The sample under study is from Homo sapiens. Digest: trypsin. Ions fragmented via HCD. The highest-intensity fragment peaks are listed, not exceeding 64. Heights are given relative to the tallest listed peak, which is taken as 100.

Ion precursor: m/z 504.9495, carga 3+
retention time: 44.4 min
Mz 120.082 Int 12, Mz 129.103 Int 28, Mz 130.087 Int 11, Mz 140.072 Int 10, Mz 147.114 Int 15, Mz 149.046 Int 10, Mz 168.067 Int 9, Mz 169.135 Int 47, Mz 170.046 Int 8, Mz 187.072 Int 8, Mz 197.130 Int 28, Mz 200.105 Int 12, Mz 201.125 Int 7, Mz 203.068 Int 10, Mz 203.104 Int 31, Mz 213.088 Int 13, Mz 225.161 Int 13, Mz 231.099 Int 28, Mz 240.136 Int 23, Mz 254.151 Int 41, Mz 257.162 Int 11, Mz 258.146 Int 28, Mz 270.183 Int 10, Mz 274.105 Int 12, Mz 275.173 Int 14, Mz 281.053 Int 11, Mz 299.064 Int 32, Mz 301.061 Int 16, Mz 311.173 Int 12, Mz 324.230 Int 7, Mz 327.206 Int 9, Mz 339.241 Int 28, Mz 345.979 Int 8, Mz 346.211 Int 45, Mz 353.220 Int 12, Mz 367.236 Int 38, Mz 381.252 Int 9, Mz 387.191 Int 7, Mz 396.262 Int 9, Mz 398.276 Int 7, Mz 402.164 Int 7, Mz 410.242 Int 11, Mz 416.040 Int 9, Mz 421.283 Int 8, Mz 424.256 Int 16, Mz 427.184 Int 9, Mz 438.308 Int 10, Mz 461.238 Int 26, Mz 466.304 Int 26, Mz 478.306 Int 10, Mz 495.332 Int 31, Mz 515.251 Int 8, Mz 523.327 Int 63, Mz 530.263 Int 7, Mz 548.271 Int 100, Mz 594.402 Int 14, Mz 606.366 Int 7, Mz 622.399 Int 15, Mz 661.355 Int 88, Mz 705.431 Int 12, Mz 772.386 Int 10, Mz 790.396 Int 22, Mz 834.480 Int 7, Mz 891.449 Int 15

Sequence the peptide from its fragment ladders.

The neutral mass of the precursor (m/z 504.9495, 3+) is 1511.827 Da.

With water plus a proton (19.018) as the starting point, the y ladder from the C-terminus reads:
y1 147.114: +128.096 = K
y2 275.173: +128.059 = Q
y3 346.211: +71.038 = A
y4 461.238: +115.027 = D
y5 548.271: +87.033 = S
y6 661.355: +113.084 = L/I
y7 790.396: +129.041 = E
y8 891.449: +101.053 = T
Subtract the last y ion from the whole peptide (MH+): 621.38 = a gap that this step does not resolve

b series, read from the N-terminus, beginning at a proton (1.007):
b2 197.130: +196.123 = perhaps P + V (order unknown)
b3 254.151: +57.021 = G
b4 367.236: +113.085 = L/I
b5 466.304: +99.068 = V
b6 523.327: +57.023 = G
b7 622.399: +99.072 = V

Putting the steps together: <196.123>GLVGVTELSDAQK. This is not a full sequence. L stands for leucine or isoleucine, which have the same mass.

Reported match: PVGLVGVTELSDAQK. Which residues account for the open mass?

196.123 Da is PV, whose residues add up to 196.121.
Peptide mass: 1511.820 Da (calculated).

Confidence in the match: confident, 99%
Fragment assignments: y1-H2O (129.10), y1-NH3 (130.09), y1 (147.11), a2 (169.14), int(DA) (187.07), b2 (197.13), int(AQ) (200.11), int(VT) (201.13), int(SD) (203.07), int(TE-CO) (203.10), int(TE-H2O) (213.09), int(TE) (231.10), b3 (254.15), y2-H2O (257.16), y2-NH3 (258.15), int(VGL) (270.18), int(SDA) (274.11), y2 (275.17), int(GLVG) (327.21), a4 (339.24), y3 (346.21), b4 (367.24), y7-NH3++ (387.19), int(SDAQ) (402.16), a5 (438.31), y4 (461.24), b5 (466.30), a6 (495.33), b6 (523.33), y5-H2O (530.26), y5 (548.27), a7 (594.40), b7 (622.40), y6 (661.36), b8-H2O (705.43), y7-H2O (772.39), y7 (790.40), b9-H2O (834.48), y8 (891.45)